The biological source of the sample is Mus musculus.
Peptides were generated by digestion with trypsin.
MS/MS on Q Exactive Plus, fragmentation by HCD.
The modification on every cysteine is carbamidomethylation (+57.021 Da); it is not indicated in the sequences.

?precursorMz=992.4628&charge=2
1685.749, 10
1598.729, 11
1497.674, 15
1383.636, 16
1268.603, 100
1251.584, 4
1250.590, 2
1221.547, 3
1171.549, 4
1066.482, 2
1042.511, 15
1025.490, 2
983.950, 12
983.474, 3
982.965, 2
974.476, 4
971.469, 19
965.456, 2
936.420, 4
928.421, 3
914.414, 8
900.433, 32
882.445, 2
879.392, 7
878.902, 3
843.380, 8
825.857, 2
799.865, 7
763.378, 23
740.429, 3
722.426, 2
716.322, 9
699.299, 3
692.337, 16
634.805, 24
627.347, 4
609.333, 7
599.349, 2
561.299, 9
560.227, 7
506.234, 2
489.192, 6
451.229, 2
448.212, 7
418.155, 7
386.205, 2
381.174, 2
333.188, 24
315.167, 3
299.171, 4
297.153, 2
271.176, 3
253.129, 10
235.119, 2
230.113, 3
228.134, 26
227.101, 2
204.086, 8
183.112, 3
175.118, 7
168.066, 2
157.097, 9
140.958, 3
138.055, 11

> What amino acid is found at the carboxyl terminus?
Arginine [R].

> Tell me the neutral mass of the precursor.
The value is 1982.911 Da, the product of (m/z − 1.00728) and 2.

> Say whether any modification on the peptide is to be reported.
None.

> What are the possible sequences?
GVAASTNDPEAAHAMLDSAR, probability 99%

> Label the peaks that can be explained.
175.118 y(1), 333.188 y(3), 448.212 y(4), 561.299 y(5), 692.337 y(6), 763.378 y(7), 900.433 y(8), 971.469 y(9), 1042.511 y(10), 1171.549 y(11), 1268.603 y(12), 634.805 y(12)^2, 1383.636 y(13), 1497.674 y(14), 1598.729 y(15), 799.865 y(15)^2, 1685.749 y(16), 843.380 y(16)^2, 878.902 y(17)^2, 914.414 y(18)^2, 157.097 b(2), 228.134 b(3), 299.171 b(4), 386.205 b(5), 716.322 b(8), 1221.547 b(13), 1025.490 y(10)-17, 1250.590 y(12)-18, 1251.584 y(12)-17, 699.299 b(8)-17, 1066.482 b(12)-18, 271.176 a(4), 983.950 parent-17^2, 227.101 internal PE, 230.113 internal AAS, 418.155 internal STND, 506.234 internal PEAAH

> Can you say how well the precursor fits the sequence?
The calculated value is m/z 992.4631, and the resulting error is -0.3 ppm.

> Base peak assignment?
Peak m/z 1268.603 -> y(12): the last 12 residues (PEAAHAMLDSAR), charge 1+.

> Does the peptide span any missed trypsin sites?
No site was missed.

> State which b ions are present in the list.
b2, b3, b4, b5, b8 and b13.